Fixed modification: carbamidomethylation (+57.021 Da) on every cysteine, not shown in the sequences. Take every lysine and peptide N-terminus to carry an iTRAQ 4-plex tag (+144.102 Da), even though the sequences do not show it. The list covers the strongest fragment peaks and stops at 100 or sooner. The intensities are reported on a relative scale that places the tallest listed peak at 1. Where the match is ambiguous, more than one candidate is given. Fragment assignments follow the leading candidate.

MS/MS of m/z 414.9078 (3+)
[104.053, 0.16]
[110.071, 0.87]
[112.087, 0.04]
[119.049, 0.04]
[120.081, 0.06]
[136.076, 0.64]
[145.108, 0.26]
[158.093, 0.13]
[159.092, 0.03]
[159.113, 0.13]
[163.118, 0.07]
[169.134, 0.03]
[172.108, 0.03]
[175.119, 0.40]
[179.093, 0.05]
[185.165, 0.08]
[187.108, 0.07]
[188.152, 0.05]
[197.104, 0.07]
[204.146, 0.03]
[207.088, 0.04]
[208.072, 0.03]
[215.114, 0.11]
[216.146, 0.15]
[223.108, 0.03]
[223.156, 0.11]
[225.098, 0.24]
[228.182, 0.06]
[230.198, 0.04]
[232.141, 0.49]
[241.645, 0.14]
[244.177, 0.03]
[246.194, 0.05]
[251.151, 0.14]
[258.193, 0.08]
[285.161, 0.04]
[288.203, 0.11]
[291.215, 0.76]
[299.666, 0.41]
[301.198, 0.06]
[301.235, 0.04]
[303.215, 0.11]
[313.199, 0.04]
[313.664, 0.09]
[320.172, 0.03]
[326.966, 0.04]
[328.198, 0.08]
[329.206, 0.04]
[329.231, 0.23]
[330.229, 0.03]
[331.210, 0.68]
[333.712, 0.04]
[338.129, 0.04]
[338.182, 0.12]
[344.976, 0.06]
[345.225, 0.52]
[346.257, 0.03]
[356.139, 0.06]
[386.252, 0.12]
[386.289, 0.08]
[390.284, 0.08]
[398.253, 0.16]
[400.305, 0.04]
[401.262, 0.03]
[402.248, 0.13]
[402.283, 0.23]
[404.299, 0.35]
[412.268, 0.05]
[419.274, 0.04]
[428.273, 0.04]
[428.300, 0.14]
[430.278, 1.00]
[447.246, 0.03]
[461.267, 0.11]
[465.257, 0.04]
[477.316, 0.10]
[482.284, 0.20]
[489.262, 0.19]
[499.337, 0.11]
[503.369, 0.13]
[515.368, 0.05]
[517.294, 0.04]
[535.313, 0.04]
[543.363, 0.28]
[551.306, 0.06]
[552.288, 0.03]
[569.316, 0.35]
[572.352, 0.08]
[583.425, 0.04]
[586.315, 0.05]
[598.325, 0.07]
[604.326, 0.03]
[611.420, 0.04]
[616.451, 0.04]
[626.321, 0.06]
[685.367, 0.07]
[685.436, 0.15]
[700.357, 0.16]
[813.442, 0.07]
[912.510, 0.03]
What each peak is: y1 at 175.119, y3 at 345.225, y4 at 482.284, y4(2+) at 241.645, y5 at 569.316, y5(2+) at 285.161, y6 at 700.357, y7 at 813.442, y8 at 912.510, b1 at 232.141, b2 at 331.210, b3 at 430.278, b4 at 543.363, y1-NH3 at 158.093, y2-NH3 at 215.114, y3-NH3 at 328.198, y4-NH3 at 465.257, y5-H2O at 551.306, y5-NH3 at 552.288, b2-H2O at 313.199, b3-H2O at 412.268, a1 at 204.146, a2 at 303.215, a3 at 402.283, a4 at 515.368, internal SH-CO at 197.104, internal SH-H2O at 207.088, internal HL-CO at 223.156, internal SH at 225.098, internal HL at 251.151, internal SHL-H2O at 320.172, internal MSH-H2O at 338.129, internal SHL at 338.182, internal MSH at 356.139, immonium M at 104.053, immonium H at 110.071, immonium R-NH3 at 112.087, intact tag at 145.108
Top candidate: SVVLMSHLGR (confident)
PTMs: only the fixed ones
Elemental formula: C51[13C]3H95N16[15N]O14S
Calculated monoisotopic mass: 1241.7036 Da
Error: -1.6 ppm
Share of listed intensity explained: 54%
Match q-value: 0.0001
Precursor neutral mass: 1241.702 Da
Order taken from the database: L8-G9

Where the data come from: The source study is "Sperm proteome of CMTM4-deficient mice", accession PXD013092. Species: Mus musculus. Conditions of this sample: material: sperm; itraq mix: Cmtm4 knockout and wild type. Digestion of the proteins employed trypsin. The peptides were measured on Q Exactive.